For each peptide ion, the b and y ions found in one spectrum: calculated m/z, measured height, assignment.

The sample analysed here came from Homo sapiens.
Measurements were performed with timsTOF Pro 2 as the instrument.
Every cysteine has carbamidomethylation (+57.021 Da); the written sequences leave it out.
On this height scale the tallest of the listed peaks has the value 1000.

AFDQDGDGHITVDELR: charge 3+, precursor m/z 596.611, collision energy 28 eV
417.246[360] = y3;520.280[568] = y9^2+;532.273[259] = y4;606.304[942] = y11^2+;631.341[245] = y5;663.818[878] = y12^2+;727.847[468] = y13^2+;732.389[540] = y6
785.361[1000] = y14^2+;845.473[446] = y7;858.895[748] = y15^2+;943.354[353] = b9;982.532[432] = y8

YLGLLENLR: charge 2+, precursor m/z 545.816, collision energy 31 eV
277.155[149] = b2;334.176[135] = b3;402.246[167] = y3;447.260[141] = b4;531.289[171] = y4;644.373[288] = y5;689.387[42] = b6;757.457[238] = y6
814.478[1000] = y7;927.562[165] = y8

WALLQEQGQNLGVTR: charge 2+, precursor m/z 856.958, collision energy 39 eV
258.124[813] = b2;276.167[380] = y2;371.208[705] = b3;375.235[416] = y3;432.257[904] = y4;484.292[524] = b4;545.341[657] = y5;612.350[446] = b5
659.383[355] = y6;741.393[584] = b6;787.442[476] = y7;844.464[934] = y8;869.452[1000] = b7;972.522[572] = y9;1054.532[169] = b9;1101.565[512] = y10
1168.575[205] = b10;1229.623[626] = y11;1281.659[175] = b11;1338.680[337] = b12;1342.707[289] = y12;1526.828[187] = y14

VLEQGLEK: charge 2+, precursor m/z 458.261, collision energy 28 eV
276.155[205] = y2;342.202[221] = b3;389.239[355] = y3;446.261[172] = y4;527.282[178] = b5;574.320[238] = y5;703.362[1000] = y6;769.409[158] = b7
816.446[478] = y7

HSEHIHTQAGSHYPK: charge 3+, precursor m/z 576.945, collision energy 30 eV
244.166[621] = y2;354.141[750] = b3;371.175[148] = b6^2+;491.200[648] = b4;494.746[519] = y9^2+;521.247[602] = b9^2+;544.288[657] = y4;563.275[324] = y10^2+
593.273[1000] = b11^2+;604.284[343] = b5;631.320[102] = y5;661.803[713] = b12^2+;688.341[519] = y6;688.347[833] = y12^2+;741.343[370] = b6;743.335[574] = b13^2+
752.868[741] = y13^2+;759.378[833] = y7;796.384[879] = y14^2+;842.390[426] = b7;887.437[972] = y8;988.485[250] = y9;1098.508[259] = b10;1125.544[315] = y10
1185.540[241] = b11

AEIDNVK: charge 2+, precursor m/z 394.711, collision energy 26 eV
201.087[12] = b2;246.181[53] = y2;314.171[15] = b3;360.224[113] = y3;429.198[16] = b4;475.251[417] = y4;543.241[11] = b5;588.335[1000] = y5
642.309[7] = b6;717.378[285] = y6

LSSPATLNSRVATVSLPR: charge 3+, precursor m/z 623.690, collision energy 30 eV
385.256[433] = y3;456.245[237] = b5;472.288[290] = y4;543.325[567] = y10^2+;571.356[147] = y5;600.346[469] = y11^2+;656.888[272] = y12^2+;672.404[357] = y6
699.391[415] = b14^2+;707.412[263] = y13^2+;742.907[371] = b15^2+;742.931[326] = y14^2+;743.441[277] = y7;791.457[692] = y15^2+;834.973[509] = y16^2+;878.489[1000] = y17^2+

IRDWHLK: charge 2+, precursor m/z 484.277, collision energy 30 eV
260.197[501] = y2;385.219[496] = b3;397.256[202] = y3;571.299[339] = b4;583.335[154] = y4;698.362[78] = y5;708.358[1000] = b5;821.442[409] = b6
854.463[132] = y6

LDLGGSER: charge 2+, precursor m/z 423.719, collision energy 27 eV
229.118[113] = b2;304.162[130] = y2;391.194[101] = y3;399.224[112] = b4;448.215[151] = y4;505.237[283] = y5;618.321[1000] = y6;733.348[318] = y7

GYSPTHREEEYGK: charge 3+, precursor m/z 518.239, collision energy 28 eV
221.092[129] = b2;308.124[94] = b3;367.198[132] = y3;455.717[145] = y7^2+;496.240[170] = y4;524.246[213] = y8^2+;574.770[332] = y9^2+;593.760[72] = b10^2+
623.297[758] = y10^2+;625.283[180] = y5;643.283[100] = b6;666.813[1000] = y11^2+;754.325[95] = y6;910.427[122] = y7;1047.485[56] = y8;1057.470[76] = b9
1148.533[81] = y9;1186.512[76] = b10